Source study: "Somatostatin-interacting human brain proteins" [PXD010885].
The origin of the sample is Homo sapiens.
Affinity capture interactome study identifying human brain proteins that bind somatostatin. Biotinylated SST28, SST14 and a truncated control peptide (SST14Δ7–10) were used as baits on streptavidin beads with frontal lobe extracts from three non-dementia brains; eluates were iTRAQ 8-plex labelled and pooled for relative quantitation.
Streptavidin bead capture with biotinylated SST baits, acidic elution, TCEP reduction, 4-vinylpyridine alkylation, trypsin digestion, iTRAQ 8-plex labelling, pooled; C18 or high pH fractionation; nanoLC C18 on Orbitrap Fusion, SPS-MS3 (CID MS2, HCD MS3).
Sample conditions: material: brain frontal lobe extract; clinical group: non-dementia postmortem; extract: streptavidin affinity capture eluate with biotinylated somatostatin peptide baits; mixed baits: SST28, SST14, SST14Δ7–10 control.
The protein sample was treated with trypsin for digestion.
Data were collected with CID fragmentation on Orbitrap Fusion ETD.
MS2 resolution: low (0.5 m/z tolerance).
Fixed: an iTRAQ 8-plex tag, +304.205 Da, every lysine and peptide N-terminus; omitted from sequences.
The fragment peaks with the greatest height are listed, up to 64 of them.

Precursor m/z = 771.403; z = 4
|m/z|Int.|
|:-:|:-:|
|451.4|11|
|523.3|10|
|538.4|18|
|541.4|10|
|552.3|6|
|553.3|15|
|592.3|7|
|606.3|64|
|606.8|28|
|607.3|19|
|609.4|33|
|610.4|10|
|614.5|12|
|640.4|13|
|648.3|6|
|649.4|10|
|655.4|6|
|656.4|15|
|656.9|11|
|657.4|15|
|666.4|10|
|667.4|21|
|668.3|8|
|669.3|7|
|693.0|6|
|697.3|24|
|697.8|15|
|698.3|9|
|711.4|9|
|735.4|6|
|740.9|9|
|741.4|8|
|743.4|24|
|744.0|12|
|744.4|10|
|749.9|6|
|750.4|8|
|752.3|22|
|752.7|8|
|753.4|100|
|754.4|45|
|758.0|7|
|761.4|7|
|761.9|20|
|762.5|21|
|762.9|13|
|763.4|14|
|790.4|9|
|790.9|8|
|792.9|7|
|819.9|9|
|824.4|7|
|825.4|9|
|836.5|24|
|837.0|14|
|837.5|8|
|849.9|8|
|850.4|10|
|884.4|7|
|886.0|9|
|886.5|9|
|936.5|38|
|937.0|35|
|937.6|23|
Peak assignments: [(451.4, "y_1"), (538.4, "y_2"), (592.3, "y_3-NH3"), (606.3, "b_9++ or y_9++"), (609.4, "y_3"), (610.4, "y_3 isotope"), (693.0, "y_11++"), (711.4, "b_4"), (743.4, "y_12++"), (749.9, "b_12++"), (792.9, "y_13++"), (824.4, "b_5"), (836.5, "y_14++"), (849.9, "b_14++"), (884.4, "b_15-H2O++"), (886.0, "y_15++"), (936.5, "y_16++")]
Best candidate: M[+15.9949]SGDLSSNVTVSVTSSTISSNVASK (0.99)
PTMs: oxidation on M1
Elemental formula: C113[13C]14H220N34[15N]2O49S
Explained intensity: 29%
Cleavages seen: 11 of 24
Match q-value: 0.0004
Taxon: Homo sapiens
Precursor neutral mass: 3081.583 Da
Stretches of unproven order: M1-D4, S6-V9, S15-V22